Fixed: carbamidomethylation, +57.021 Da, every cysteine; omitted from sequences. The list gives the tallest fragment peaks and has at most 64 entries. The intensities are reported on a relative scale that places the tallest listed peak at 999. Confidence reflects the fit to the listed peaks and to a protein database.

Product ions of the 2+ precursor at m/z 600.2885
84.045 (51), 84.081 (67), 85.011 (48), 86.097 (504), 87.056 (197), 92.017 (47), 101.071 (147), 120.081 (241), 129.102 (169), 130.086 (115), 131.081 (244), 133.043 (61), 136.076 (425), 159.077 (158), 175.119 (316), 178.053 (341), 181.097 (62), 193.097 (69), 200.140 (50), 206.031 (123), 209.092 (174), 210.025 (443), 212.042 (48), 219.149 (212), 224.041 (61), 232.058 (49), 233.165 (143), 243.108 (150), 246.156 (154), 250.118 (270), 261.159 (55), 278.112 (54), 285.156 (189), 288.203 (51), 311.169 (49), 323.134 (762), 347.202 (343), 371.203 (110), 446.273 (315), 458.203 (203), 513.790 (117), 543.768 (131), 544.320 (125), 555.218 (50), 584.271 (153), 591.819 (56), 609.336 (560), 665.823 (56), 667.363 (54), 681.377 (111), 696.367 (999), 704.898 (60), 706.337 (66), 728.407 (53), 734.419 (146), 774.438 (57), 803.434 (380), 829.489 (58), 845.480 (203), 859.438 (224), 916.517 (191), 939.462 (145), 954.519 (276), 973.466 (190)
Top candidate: EPNYSYVTAR
ID confidence: high
Modifications: none | Chemical formula: C53H78N14O18 | Mass error: +0.5 ppm | Intensity explained: 40% | Bond coverage: 8 of 9 | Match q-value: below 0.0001 | Order taken from the database: E1-P2
Peak annotations: 84.05 = immonium E-H2O | 87.06 = immonium N | 136.08 = immonium Y | 175.12 = y1 | 209.09 = b2-H2O | 246.16 = y2 | 323.13 = b3-H2O | 347.20 = y3 | 446.27 = y4 | 609.34 = y5 | 696.37 = y6 | 859.44 = y7 | 973.47 = y8

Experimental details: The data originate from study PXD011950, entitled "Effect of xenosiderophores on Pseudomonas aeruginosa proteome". The sample was prepared from Pseudomonas aeruginosa PAO1. The sample: strain: PAO1; material: cell lysate; medium: iron-starvation medium. Cleaved with trypsin. Note that the instrument was Q Exactive.